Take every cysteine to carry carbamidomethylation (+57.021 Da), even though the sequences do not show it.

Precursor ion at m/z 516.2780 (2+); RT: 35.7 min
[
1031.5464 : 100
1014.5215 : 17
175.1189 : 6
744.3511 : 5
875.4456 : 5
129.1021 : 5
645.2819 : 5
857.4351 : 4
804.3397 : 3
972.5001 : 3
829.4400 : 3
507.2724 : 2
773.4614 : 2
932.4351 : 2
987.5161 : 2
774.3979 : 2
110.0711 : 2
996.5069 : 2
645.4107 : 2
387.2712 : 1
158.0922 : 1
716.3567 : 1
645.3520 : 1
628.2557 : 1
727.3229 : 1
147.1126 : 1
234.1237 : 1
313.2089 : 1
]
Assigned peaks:
ion	m/z
y1-NH3+	158.09
y1+	175.12
y3+	387.27
p-H2O++	507.27
b5-NH3+	628.26
b5+	645.28
y5+	645.35
a6+	716.36
b6-NH3+	727.32
b6+	744.35
y6+	774.40
a7+	829.44
b7+	857.44
y7+	875.45
p+	1031.55
Leading candidate: RTEEEVLR
P(correct): 0.99
Not ruled out: nothing close
Modified residues: none; Formula: C42H74N14O16; Error: +0.7 ppm; Intensity explained: 77%; Cleavages seen: 6 of 7; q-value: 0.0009; Precursor neutral mass: 1030.541 Da; Specificity: one end was not made by the enzyme

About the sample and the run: Digest: trypsin. Mass spectrometer: Orbitrap Exploris 480.